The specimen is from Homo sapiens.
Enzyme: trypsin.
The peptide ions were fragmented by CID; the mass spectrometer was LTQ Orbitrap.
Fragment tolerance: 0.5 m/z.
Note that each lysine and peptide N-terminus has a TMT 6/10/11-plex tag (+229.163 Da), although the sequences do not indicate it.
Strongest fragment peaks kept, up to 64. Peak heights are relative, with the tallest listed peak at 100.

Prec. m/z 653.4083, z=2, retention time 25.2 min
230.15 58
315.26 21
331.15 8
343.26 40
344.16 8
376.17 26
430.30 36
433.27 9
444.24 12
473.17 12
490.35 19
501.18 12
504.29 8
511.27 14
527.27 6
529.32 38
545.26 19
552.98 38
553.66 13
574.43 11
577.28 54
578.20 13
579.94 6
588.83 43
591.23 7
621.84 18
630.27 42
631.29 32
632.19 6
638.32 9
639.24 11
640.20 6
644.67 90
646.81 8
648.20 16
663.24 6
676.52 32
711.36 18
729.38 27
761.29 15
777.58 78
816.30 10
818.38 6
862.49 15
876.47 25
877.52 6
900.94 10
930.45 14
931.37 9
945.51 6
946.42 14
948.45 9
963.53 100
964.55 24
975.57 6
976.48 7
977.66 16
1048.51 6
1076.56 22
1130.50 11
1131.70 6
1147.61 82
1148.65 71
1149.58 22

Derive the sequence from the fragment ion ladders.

The precursor's neutral mass is 1304.802 Da, given m/z 653.4083 and charge 2+.

y ions, from the C-terminus, starting at water plus a proton (19.018):
y1 376.17: +357.15 = K(+229.16)
y2 490.35: +114.18 = N
y3 577.28: +86.93 = S
y4 676.52: +99.24 = V
y5 777.58: +101.06 = T
y6 876.47: +98.89 = V
y7 963.53: +87.06 = S
Last y ion to MH+: 342.28 = L/I with the terminal +229.16

From a start of one proton (1.007), the b ions read from the N-terminal end:
b1 343.26: +342.25 = L/I with the terminal +229.16
b2 430.30: +87.04 = S
b3 529.32: +99.02 = V
b4 630.27: +100.95 = T
b5 729.38: +99.11 = V
b6 816.30: +86.92 = S
b7 930.45: +114.15 = N
(MH+ - H2O) less the final b ion: 357.35 = K(+229.16)

The assignment is ISVTVSNK, and calculation gives its mass as 1304.807 Da. Note that the steps do not separate L from I.

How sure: high
Peak annotations: 315.26: a1; 343.26: b1; 376.17: y1; 430.30: b2; 473.17: y2-NH3 or y7-H2O++; 490.35: y2; 501.18: a3; 511.27: b3-H2O; 529.32: b3; 577.28: y3; 578.20: y3 13C; 630.27: b4; 644.67: precursor-H2O++; 676.52: y4; 711.36: b5-H2O; 729.38: b5; 777.58: y5; 816.30: b6; 876.47: y6; 877.52: y6 13C; 930.45: b7; 931.37: b7 13C; 945.51: y7-H2O; 946.42: y7-NH3; 963.53: y7; 964.55: y7 13C